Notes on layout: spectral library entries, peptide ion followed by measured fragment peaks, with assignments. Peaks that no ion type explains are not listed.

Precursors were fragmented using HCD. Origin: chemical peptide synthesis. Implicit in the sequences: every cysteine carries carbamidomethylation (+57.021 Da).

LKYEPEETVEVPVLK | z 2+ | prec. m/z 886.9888
129.102 53 y1-H2O
147.113 8 y1
213.160 7 int. VL
242.186 45 b2
260.198 18 y2
405.249 21 b3
421.206 7 int. KYE
456.318 63 y4
506.302 6 a4
516.286 7 b4-H2O
517.270 7 b4-NH3
534.292 46 b4
555.390 13 y5
620.351 19 y11^2+
684.426 8 y6
685.305 7 int. PEETVE
830.449 16 y14^2+
884.545 9 y8
1218.586 11 b10
1239.685 100 y11
1317.655 29 b11
1368.738 17 y12
1513.777 8 b13
1531.792 45 y13
ID confidence: 99%

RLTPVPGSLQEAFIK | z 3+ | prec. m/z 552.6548
120.081 4 imm(F)
147.113 7 y1
155.081 4 int. PG
224.103 3 int. PGS-H2O
225.645 3 b4-H2O^2+
234.650 14 b4^2+
242.113 5 int. PGS
260.197 3 y2
270.188 3 b2
353.230 3 b3-H2O
371.240 19 b3
424.748 4 y7^2+
478.299 5 y4
483.257 3 int. PGSLQ
536.295 12 y10-H2O^2+
539.366 16 a5
545.301 100 y10^2+
567.361 94 b5
607.347 11 y5
718.376 4 y6-NH3
721.442 5 b7
735.403 19 y6
790.457 4 b8-H2O
808.469 9 b8
848.491 6 y7
935.518 7 y8
992.541 11 y9
1071.592 4 y10-H2O
1089.592 26 y10
ID confidence: 99%

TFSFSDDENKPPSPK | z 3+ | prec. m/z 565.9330
120.081 33 imm(F)
129.102 12 y1-H2O
147.113 5 y1
203.067 3 int. SD
207.113 48 int. FS-CO
221.128 100 a2
226.155 4 y2-H2O
235.108 15 int. FS
243.145 3 int. NK
244.165 20 y2
245.075 3 int. DE
249.123 12 b2
282.145 5 int. PPS
318.094 5 int. SDD
318.145 2 b3-H2O
322.139 2 int. SFS
331.198 4 y3
410.241 4 y4-H2O
428.250 6 y4
506.262 3 y9^2+
507.294 6 y5-H2O
525.303 63 y5
563.770 3 y10^2+
607.288 10 y11^2+
653.401 6 y6
680.821 4 y12^2+
724.339 6 y13^2+
767.438 7 y7
896.481 5 y8
1011.510 5 y9
1126.537 5 y10
1213.571 11 y11
ID confidence: 99%

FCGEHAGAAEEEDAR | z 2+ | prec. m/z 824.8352
246.156 100 y2
578.255 19 y11^2+
619.270 17 y5
631.226 33 b5
671.281 17 y13^2+
702.258 25 b6
815.824 33 precursor-H2O^2+
819.339 20 y7
947.407 68 y9
1018.440 86 y10
1155.502 42 y11
1403.524 35 b13
ID confidence: 99%

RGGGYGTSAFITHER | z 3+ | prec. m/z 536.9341
110.071 27 imm(H)
120.081 86 imm(F)
136.076 65 imm(Y)
175.118 49 y1
304.160 14 y2
328.177 17 b4
441.221 31 y3
491.234 18 b5
520.266 16 a6
542.266 100 y4
548.257 34 b6
649.312 23 b7
655.350 64 y5
718.326 27 b8-H2O
736.339 29 b8
779.385 40 a9
802.422 39 y6
807.377 50 b9
873.466 17 y7
874.466 17 y7 13C
926.452 27 a10
954.448 29 b10
960.494 19 y8
ID confidence: 99%